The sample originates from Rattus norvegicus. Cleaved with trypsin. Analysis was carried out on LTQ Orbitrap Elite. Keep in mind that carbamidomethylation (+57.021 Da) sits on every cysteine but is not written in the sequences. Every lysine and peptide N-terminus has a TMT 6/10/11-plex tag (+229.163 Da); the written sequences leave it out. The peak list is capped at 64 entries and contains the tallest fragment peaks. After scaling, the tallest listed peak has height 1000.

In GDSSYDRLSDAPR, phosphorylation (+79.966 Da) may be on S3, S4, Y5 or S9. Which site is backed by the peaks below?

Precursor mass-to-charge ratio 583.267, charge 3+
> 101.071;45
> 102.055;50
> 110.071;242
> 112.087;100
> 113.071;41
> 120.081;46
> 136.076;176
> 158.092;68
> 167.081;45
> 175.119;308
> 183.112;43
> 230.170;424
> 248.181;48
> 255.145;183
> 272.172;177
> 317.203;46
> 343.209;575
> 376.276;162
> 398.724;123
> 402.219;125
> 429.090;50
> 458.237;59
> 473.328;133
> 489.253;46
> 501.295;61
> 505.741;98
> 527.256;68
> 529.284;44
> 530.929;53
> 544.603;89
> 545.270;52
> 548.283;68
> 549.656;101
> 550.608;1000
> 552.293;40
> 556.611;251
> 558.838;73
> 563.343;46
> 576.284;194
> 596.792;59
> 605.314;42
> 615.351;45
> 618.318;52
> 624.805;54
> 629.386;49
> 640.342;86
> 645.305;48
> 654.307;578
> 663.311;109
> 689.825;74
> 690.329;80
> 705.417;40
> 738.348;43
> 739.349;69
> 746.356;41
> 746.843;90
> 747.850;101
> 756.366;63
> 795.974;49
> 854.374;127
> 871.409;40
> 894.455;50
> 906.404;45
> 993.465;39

The site is S9: GDSSYDRLS[Phospho]DAPR. S9 fits b7^2+ at 505.741, b5 at 739.349 and b6 at 854.374; the alternative, Y5, fails to. Ion evidence (b7^2+ at 505.741, b4 at 576.284 and b6 at 854.374) fits S9, not S4. What is seen for b7^2+ at 505.741, b4 at 576.284 and b6 at 854.374 fits S9 and does not fit S3.

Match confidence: secure, 99%
Peak assignments: 175.119 is y1; 272.172 is y2; 343.209 is y3; 458.237 is y4; 402.219 is b2; 489.253 is b3; 576.284 is b4; 739.349 is b5; 854.374 is b6; 505.741 is b7^2+; 158.092 is y1-17; 255.145 is y2-17; 527.256 is y5-98; 640.342 is y6-98; 398.724 is y7-98^2+; 624.805 is y11-98^2+; 596.792 is b9-98^2+; 654.307 is b10-98^2+; 689.825 is b11-98^2+; 738.348 is b12-98^2+; 550.608 is precursor-98^3+; 548.283 is internal-YDRL; 112.087 is Imm-R-17; 136.076 is Imm-Y; 230.170 is cleaved tag; 690.329 is b11-98^2+ M+1